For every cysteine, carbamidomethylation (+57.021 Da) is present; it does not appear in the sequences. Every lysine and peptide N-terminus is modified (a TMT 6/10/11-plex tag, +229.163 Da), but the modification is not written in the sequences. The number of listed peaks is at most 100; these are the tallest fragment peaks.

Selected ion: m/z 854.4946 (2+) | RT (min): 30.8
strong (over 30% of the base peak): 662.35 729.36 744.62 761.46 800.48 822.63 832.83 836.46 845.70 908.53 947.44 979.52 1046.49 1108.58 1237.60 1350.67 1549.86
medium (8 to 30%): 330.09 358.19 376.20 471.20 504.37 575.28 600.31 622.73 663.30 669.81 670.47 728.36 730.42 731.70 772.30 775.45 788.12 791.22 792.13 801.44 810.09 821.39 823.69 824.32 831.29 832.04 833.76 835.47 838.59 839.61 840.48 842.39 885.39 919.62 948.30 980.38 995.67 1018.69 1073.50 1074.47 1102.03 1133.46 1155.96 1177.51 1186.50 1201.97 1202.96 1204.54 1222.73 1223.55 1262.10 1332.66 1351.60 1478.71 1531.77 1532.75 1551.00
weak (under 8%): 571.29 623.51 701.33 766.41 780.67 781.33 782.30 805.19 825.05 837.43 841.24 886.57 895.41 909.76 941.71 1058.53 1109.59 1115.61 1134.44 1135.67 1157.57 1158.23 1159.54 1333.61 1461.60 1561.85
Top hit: QLEEAFVSAQK
Estimated probability: 99%
Alternatives: none
Precursor error: +8.1 ppm | Share of listed intensity explained: 49% | Bonds covered: 10 of 10 | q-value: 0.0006 | Species: Escherichia coli | Neutral mass: 1706.975 Da
Peaks accounted for: y1 376.20, y2 504.37, y3 575.28, y4 662.35, y5 761.46, y6 908.53, y7 979.52, y8 1108.58, y9 1237.60, y10 1350.67, b1 358.19, b2 471.20, b3 600.31, b4 729.36, b5 800.48, b6 947.44, b7 1046.49, b8 1133.46, b9 1204.54, b10 1332.66, b5-H2O 782.30, b8-H2O 1115.61, b9-H2O 1186.50, a1 330.09, a4 701.33, p-H2O++ 845.70, y4 13C 663.30, b4 13C 730.42, b5 13C 801.44, b6 13C 948.30, y7 13C 980.38, y8 13C 1109.59, b8 13C 1134.44, y10 13C 1351.60

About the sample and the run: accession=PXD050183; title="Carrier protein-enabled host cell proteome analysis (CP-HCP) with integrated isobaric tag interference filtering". The sample material stems from Escherichia coli. Experimental condition: strain: DH5-alpha; material: cell lysate digest; medium: LB broth. Enzyme: trypsin. Note that the data were acquired on Orbitrap Fusion with CID fragmentation. The fragment scans are low resolution (about ±0.5 m/z).